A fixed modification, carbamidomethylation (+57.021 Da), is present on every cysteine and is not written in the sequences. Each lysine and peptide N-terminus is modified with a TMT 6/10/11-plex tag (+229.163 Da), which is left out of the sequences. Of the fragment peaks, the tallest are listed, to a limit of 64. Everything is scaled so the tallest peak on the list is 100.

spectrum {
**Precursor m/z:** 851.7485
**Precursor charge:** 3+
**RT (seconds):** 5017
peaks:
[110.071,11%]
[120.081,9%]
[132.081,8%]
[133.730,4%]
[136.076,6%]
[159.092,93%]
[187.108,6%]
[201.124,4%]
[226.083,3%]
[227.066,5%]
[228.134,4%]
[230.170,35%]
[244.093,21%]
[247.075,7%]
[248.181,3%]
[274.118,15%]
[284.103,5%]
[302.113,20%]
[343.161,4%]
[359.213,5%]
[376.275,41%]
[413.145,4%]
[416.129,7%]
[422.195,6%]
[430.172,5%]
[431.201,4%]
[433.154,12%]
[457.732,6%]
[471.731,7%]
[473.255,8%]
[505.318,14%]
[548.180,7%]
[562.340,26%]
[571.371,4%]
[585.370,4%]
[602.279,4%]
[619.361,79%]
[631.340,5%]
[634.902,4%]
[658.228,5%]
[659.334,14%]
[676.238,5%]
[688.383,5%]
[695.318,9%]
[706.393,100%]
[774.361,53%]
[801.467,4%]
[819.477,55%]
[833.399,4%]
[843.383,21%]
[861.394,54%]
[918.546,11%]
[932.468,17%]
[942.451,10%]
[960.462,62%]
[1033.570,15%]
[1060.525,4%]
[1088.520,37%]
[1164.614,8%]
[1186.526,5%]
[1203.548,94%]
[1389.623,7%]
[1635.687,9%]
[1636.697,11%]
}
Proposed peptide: EGGWDSVQDWMDVLSGGEK - confident, 99%
Modified residues: only the fixed ones
Precursor mass error: -0.9 ppm
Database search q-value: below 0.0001
Source protein: ATP-binding cassette sub-family D member 3 (Abcd3, P55096)
Species: Mus musculus
Neutral mass: 2552.224 Da
Stretches of unproven order: none
Identified fragments:
159.092: W immonium
187.108: int SV
201.124: int LS
228.134: int VQ
230.170: whole tag
244.093: int QD
247.075: int MD
274.118: int WD-CO
302.113: int WD
343.161: int VQD
359.213: b1
376.275: y1
430.172: int QDW
433.154: int DWM
473.255: b3
505.318: y2
548.180: int DWMD
562.340: y3
619.361: y4
631.340: a4
659.334: b4
688.383: y5-H2O
706.393: y5
774.361: b5
801.467: y6-H2O
819.477: y6
833.399: a6
843.383: b6-H2O
861.394: b6
918.546: y7
932.468: a7
942.451: b7-H2O
960.462: b7
1033.570: y8
1060.525: a8
1088.520: b8
1164.614: y9
1186.526: b9-NH3
1203.548: b9
1389.623: b10
1635.687: b12
1636.697: b12 iso1

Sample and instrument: The material is from Mus musculus. Conditions of this sample: strain: C57BL/6N; sex: male and female mixed in TMT set. Enzymatic digestion was performed using trypsin. Spectra from Orbitrap Exploris 240, fragmentation method HCD.